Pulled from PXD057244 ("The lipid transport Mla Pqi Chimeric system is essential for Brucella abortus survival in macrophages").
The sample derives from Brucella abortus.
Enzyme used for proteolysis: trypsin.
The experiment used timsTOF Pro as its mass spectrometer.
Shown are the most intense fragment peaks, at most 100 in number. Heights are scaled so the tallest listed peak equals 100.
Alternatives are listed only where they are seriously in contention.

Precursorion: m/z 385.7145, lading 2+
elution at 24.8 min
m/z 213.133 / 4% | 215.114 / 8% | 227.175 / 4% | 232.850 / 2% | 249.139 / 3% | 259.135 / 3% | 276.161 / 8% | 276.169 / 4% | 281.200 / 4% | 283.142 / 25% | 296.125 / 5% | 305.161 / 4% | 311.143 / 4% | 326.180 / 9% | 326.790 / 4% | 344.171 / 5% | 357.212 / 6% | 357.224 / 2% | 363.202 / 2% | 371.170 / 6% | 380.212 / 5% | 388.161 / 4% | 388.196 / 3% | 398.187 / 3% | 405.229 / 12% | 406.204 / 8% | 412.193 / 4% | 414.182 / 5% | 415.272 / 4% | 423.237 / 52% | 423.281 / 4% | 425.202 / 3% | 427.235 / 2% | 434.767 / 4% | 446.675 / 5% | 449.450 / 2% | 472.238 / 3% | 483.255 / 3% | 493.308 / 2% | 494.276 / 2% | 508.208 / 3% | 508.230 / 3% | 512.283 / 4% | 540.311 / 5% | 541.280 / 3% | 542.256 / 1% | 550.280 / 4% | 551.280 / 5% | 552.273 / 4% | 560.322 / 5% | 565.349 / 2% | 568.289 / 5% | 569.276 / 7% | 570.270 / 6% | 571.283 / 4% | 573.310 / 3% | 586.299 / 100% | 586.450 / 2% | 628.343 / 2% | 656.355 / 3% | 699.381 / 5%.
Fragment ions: 586.299 y6, 699.381 y7 +L, 568.289 y6-H2O, 569.276 y6-NH3
Candidate sequences:
1. ALSHAGSK, about even, 60%
Precursor neutral mass: 769.414 Da